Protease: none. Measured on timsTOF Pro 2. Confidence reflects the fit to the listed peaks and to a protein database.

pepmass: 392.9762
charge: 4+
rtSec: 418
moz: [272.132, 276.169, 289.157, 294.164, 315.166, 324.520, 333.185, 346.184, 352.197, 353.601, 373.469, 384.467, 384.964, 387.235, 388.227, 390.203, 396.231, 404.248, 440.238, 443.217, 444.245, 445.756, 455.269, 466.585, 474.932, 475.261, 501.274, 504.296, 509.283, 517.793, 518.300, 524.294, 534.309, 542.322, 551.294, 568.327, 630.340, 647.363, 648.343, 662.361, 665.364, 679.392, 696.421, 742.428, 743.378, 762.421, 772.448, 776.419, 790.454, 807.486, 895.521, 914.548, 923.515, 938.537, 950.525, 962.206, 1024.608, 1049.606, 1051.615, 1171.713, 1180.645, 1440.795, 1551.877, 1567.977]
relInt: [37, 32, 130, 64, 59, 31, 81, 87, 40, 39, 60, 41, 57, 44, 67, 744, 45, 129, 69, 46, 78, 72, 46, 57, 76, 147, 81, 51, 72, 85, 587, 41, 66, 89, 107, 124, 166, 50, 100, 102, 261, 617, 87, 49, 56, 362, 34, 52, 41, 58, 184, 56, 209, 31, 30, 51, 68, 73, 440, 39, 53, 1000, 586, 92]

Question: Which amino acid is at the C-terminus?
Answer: Glycine, i.e. G.

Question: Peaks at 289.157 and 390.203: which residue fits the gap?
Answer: Taking the difference yields 101.046, in agreement with threonine (T), residue mass 101.048.

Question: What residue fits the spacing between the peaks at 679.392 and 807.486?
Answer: Here the gap is 128.094, a match for lysine (K) with its residue mass of 128.095.

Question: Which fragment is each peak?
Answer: 272.132: y3-NH3 | 276.169: internal FK | 289.157: y3 | 294.164: internal HR | 333.185: y6²⁺ | 390.203: y4 | 404.248: b6²⁺ | 445.756: y8²⁺ | 501.274: y5-NH3 | 517.793: b8-NH3²⁺ | 518.300: y5 | 551.294: internal HRKE | 647.363: y6-H2O | 648.343: y6-NH3 | 662.361: b5-NH3 | 665.364: y6 | 679.392: b5 | 762.421: y7 | 790.454: b6-NH3 | 807.486: b6 | 1051.615: b8 | 1440.795: y12

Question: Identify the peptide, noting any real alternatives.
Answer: KHRKEKPFKTGRG
P(correct): 99%

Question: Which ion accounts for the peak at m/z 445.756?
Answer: The ion y8²⁺ accounts for m/z 445.756: the last 8 residues (KPFKTGRG), charge 2+.